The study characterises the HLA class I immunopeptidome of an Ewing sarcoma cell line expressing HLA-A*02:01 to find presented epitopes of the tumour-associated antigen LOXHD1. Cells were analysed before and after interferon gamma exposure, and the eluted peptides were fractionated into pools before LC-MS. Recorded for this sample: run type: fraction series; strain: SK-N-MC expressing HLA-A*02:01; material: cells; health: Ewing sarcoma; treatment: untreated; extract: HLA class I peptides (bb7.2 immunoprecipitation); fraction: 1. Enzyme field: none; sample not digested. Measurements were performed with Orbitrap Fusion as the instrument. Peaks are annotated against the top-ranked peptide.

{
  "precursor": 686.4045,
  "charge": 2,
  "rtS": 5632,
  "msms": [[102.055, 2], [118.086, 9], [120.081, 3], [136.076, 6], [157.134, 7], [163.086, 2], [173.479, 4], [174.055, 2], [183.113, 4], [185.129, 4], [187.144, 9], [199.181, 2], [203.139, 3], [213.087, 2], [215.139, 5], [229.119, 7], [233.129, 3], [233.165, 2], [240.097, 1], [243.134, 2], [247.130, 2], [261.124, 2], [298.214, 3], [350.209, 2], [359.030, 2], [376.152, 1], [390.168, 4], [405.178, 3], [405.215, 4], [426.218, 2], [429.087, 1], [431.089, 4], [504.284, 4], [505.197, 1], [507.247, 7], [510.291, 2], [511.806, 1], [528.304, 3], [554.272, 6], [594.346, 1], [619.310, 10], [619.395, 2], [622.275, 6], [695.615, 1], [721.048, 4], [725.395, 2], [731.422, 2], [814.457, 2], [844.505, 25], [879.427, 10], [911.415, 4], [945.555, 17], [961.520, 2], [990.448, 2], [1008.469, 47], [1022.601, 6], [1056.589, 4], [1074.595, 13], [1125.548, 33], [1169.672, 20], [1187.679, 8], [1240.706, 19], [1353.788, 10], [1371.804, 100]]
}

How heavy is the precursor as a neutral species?
It comes to 1370.794 Da, via (m/z − 1.00728) × 2.

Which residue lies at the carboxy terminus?
Residue: leucine or isoleucine (L/I).

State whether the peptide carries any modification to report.
No.

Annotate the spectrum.
m/z 203.139: y2+
m/z 350.209: y3+
m/z 619.395: y5+
m/z 844.505: y7+
m/z 945.555: y8+
m/z 1074.595: y9+
m/z 1187.679: y10+
m/z 594.346: y10++
m/z 185.129: b2+
m/z 298.214: b3+
m/z 528.304: b5+
m/z 1022.601: b9+
m/z 511.806: b9++
m/z 1169.672: b10+
m/z 1240.706: b11+
m/z 1056.589: y9-H2O+
m/z 510.291: b5-H2O+
m/z 157.134: a2+
m/z 1371.804: p+
m/z 102.055: imm. E
m/z 120.081: imm. F

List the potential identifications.
  ALLETPQRLFAL | 99%

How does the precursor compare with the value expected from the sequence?
Calculated m/z: 686.4034; error: +1.6 ppm.

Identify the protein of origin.
Probable ATP-dependent RNA helicase DDX47 (DDX47, Q9H0S4), residues 85 to 96.

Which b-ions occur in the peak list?
b2, b3, b5, b9, b10 and b11.

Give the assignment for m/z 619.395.
That's y5+ at m/z 619.395, in other words the last 5 residues (RLFAL), charge 1+.